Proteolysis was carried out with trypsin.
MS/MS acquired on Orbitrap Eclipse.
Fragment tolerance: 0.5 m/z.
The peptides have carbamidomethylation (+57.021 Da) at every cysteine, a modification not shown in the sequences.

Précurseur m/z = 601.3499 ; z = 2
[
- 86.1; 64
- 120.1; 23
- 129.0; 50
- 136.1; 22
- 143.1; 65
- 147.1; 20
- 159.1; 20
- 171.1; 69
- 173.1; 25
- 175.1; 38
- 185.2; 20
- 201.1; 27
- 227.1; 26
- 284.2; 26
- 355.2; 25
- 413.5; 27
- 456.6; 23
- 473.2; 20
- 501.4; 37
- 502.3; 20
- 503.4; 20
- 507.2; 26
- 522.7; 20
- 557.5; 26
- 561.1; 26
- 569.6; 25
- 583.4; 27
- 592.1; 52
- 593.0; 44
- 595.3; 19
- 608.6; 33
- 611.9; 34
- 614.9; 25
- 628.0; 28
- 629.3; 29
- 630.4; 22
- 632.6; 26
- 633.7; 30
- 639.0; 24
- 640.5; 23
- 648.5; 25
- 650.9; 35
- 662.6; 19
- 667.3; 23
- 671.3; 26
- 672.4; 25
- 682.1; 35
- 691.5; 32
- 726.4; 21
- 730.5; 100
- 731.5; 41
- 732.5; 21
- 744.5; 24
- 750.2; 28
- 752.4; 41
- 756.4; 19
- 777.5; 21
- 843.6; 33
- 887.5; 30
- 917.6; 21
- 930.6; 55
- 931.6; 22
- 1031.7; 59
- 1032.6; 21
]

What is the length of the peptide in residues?
Residues: 12.

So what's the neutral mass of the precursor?
1200.685 Da [(m/z − 1.00728) × 2].

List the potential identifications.
AVTSLTQAIAAR
ID confidence: 99%

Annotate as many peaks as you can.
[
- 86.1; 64 Imm-L/I
- 120.1; 23 ?
- 129.0; 50 ?
- 136.1; 22 ?
- 143.1; 65 a2
- 147.1; 20 ?
- 159.1; 20 ?
- 171.1; 69 b2
- 173.1; 25 ?
- 175.1; 38 y1
- 185.2; 20 ?
- 201.1; 27 ?
- 227.1; 26 ?
- 284.2; 26 ?
- 355.2; 25 ?
- 413.5; 27 ?
- 456.6; 23 ?
- 473.2; 20 ?
- 501.4; 37 y5
- 502.3; 20 ?
- 503.4; 20 ?
- 507.2; 26 ?
- 522.7; 20 ?
- 557.5; 26 ?
- 561.1; 26 ?
- 569.6; 25 ?
- 583.4; 27 ?
- 592.1; 52 parent-H2O^2+
- 593.0; 44 ?
- 595.3; 19 ?
- 608.6; 33 ?
- 611.9; 34 ?
- 614.9; 25 ?
- 628.0; 28 ?
- 629.3; 29 y6
- 630.4; 22 ?
- 632.6; 26 ?
- 633.7; 30 ?
- 639.0; 24 ?
- 640.5; 23 ?
- 648.5; 25 ?
- 650.9; 35 ?
- 662.6; 19 ?
- 667.3; 23 ?
- 671.3; 26 ?
- 672.4; 25 ?
- 682.1; 35 ?
- 691.5; 32 ?
- 726.4; 21 ?
- 730.5; 100 y7
- 731.5; 41 y7 iso1
- 732.5; 21 ?
- 744.5; 24 a8
- 750.2; 28 ?
- 752.4; 41 ?
- 756.4; 19 ?
- 777.5; 21 ?
- 843.6; 33 y8
- 887.5; 30 ?
- 917.6; 21 ?
- 930.6; 55 y9
- 931.6; 22 y9 iso1
- 1031.7; 59 y10
- 1032.6; 21 y10 iso1
]

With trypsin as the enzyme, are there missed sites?
None.

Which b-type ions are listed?
b2.

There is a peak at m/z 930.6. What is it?
m/z 930.6 represents y9, namely the last 9 residues (SLTQAIAAR), charge 1+.

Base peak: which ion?
The ion at m/z 730.5 is y7, corresponding to the last 7 residues (TQAIAAR), charge 1+.